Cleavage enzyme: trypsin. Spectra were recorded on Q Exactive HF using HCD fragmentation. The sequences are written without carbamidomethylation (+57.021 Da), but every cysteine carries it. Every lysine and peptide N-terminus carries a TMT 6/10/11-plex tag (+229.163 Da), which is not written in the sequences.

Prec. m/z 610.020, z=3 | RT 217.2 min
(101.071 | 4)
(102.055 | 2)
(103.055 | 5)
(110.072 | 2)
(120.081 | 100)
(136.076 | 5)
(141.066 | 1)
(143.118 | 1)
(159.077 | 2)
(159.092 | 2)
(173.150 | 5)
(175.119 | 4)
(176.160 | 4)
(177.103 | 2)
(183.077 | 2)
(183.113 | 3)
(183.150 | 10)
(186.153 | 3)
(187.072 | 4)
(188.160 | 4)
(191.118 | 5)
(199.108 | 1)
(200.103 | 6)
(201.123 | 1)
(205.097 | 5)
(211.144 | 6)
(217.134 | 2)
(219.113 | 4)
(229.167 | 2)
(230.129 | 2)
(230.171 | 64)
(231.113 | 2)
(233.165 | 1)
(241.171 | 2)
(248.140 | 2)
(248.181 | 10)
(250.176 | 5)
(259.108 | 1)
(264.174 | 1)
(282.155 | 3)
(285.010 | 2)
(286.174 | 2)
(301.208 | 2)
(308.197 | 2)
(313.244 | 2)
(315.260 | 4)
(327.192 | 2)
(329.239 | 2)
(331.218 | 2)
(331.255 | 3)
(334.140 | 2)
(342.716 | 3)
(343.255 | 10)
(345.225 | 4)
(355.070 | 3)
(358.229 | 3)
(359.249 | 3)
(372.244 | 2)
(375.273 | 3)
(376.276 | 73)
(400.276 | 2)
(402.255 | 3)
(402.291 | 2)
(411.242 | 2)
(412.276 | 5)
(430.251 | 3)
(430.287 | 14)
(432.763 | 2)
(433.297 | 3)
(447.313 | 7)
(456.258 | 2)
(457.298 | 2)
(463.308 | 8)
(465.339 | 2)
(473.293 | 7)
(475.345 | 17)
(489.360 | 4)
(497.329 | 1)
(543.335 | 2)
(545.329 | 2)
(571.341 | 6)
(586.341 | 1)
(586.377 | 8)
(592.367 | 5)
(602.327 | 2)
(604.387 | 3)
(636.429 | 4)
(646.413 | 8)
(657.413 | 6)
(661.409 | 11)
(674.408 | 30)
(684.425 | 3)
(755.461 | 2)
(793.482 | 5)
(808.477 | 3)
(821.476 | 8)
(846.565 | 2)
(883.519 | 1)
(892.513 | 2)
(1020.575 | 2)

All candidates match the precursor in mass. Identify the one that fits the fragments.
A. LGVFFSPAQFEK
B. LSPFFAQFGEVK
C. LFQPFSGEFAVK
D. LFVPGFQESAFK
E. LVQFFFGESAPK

(B)

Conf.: 99%
What each peak is: imm. Q = 101.071, imm. E = 102.055, imm. F = 120.081, int. GE-CO = 159.077, int. FG-CO = 177.103, int. GE = 187.072, int. FA-CO = 191.118, int. AQ = 200.103, int. FG = 205.097, int. FA = 219.113, cleaved tag = 230.171, a1 = 315.260, int. FGE = 334.140, b1 = 343.255, y1-NH3 = 359.249, y1 = 376.276, a2 = 402.291, b2-H2O = 412.276, b2 = 430.287, y2 = 475.345, y3-H2O = 586.377, y3 = 604.387, a4 = 646.413, y4 = 661.409, b4 = 674.408, a5 = 793.482, y5 = 808.477, b5 = 821.476, b6 = 892.513, b7 = 1020.575